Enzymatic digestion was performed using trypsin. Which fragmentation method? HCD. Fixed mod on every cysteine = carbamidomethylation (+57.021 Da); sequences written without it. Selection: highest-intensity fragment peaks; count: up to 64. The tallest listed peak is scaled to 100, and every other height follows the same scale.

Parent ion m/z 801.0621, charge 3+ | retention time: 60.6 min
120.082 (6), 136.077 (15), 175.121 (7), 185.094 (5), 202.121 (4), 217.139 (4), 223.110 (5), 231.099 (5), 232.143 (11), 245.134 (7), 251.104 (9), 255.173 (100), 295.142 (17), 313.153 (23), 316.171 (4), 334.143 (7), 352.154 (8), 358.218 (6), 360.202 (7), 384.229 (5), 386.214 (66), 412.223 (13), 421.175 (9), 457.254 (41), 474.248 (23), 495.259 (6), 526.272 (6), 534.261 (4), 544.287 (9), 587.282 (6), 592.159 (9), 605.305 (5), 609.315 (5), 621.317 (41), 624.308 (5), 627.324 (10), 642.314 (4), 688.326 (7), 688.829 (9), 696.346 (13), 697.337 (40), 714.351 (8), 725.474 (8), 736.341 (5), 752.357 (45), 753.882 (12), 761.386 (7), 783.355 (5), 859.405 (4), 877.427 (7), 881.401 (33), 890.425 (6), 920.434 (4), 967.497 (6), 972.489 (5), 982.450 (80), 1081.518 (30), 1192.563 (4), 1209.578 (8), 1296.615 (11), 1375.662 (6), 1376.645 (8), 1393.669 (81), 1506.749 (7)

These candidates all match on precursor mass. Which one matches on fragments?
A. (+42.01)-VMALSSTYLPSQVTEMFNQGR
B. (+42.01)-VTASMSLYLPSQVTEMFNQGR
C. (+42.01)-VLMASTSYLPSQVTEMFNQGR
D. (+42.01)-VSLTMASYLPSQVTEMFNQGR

Answer C: (+42.01)-VLMASTSYLPSQVTEMFNQGR. Matching b and y ions: 17 for A, 15 for B, 19 for C and 15 for D.

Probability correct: 99%
Assignments: 175.121 -> y1, 232.143 -> y2, 360.202 -> y3, 474.248 -> y4, 621.317 -> y5, 752.357 -> y6, 881.401 -> y7, 982.450 -> y8, 1081.518 -> y9, 1209.578 -> y10, 1296.615 -> y11, 1393.669 -> y12, 697.337 -> y12^2, 1506.749 -> y13, 753.882 -> y13^2, 255.173 -> b2, 386.214 -> b3, 457.254 -> b4, 544.287 -> b5, 1192.563 -> y10-17, 1375.662 -> y12-18, 1376.645 -> y12-17, 688.326 -> y12-18^2, 688.829 -> y12-17^2, 526.272 -> b5-18, 627.324 -> b6-18, 714.351 -> b7-18, 877.427 -> b8-18, 358.218 -> a3, 185.094 -> PS internal, 217.139 -> LM-28 internal, 223.110 -> SY-28 internal, 231.099 -> TE internal, 245.134 -> LM internal, 251.104 -> SY internal, 295.142 -> PSQ-18 internal, 313.153 -> PSQ internal, 316.171 -> LMA internal, 334.143 -> TSY-18 internal, 352.154 -> TSY internal, 412.223 -> PSQV internal, 642.314 -> PSQVTE internal, 120.082 -> imm. F, 136.077 -> imm. Y